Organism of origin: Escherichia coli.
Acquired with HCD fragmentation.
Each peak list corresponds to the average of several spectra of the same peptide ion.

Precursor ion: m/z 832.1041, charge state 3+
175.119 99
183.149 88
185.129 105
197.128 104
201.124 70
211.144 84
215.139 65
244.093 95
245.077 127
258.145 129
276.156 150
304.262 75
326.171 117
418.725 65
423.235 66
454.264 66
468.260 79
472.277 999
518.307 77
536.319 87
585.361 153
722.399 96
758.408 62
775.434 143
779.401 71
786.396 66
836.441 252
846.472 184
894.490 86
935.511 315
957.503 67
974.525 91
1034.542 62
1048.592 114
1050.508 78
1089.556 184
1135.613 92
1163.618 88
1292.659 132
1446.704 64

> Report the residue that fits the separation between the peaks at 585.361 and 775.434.
The interval measures 190.073 and matches tryptophan (W) with oxidation to kynurenine, residue mass 190.074.

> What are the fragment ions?
276.156 → y2 +EK
472.277 → y4 +PV
585.361 → y5 +L
775.434 → y6 +W[Trp->Kynurenin]
846.472 → y7 +A
974.525 → y8 +Q
1089.556 → y9 +D
1446.704 → y12 +DEL
185.129 → b2 +AI
423.235 → b4 +HT
536.319 → b5 +L
722.399 → b6 +W
836.441 → b7 +N
418.725 → b7 2+
935.511 → b8 +V
468.260 → b8 2+
1048.592 → b9 +L
1163.618 → b10 +D
1292.659 → b11 +E
258.145 → y2-H2O
454.264 → y4-H2O
758.408 → y6-NH3
957.503 → y8-NH3
518.307 → b5-H2O
1135.613 → a10
183.149 → internal LP-CO
197.128 → internal PV
211.144 → internal LP
215.139 → internal TL
244.093 → internal DQ
245.077 → internal DE
326.171 → internal PVE

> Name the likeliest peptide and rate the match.
AIHTLWNVLDELDQAW[Trp->Kynurenin]LPVEK
Match confidence: 99%

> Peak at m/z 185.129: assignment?
At m/z 185.129 the ion is b2, which denotes the first 2 residues (AI), charge 1+.